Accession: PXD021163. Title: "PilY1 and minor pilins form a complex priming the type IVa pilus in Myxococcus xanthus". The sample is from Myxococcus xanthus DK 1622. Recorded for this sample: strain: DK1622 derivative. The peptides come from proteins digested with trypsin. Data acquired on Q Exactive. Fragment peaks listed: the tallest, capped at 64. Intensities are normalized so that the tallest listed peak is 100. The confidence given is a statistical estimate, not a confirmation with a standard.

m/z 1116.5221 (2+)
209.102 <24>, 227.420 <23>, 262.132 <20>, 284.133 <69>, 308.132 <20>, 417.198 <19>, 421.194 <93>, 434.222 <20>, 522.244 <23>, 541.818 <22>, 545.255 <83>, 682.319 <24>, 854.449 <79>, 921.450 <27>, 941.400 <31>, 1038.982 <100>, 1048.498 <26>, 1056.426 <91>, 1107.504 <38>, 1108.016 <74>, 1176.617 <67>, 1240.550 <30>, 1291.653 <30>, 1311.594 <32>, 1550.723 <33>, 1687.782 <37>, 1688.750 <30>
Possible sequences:
1. HAAHQHGSDDALAGAGTLTHGAH (0.99)
Modifications: none; Molecular formula: C92H138N34O32; Calculated mass: 2231.0216 Da; Mass error: +3.6 ppm; Matched intensity: 81%; Bonds covered: 12 of 22; Protein's organism: Myxococcus xanthus; Observed mass: 2231.030 Da; Order taken from the database: H1-A2, A3-H4, G7-D9, A11-L12, G14-L18, G21-A22
Matched peaks: 1038.982 b22^2+, 421.194 y4, 1056.426 b10, 545.255 b5, 1108.016 parent-NH3^2+, 284.133 y3, 1176.617 y13, 1107.504 parent-H2O^2+, 1687.782 y18, 1550.723 y17, 1311.594 b13, 941.400 b9, 1240.550 b12, 1291.653 y14, 921.450 y10, 209.102 b2, 682.319 b6, 522.244 y5, 262.132 b3-H2O, 417.198 b4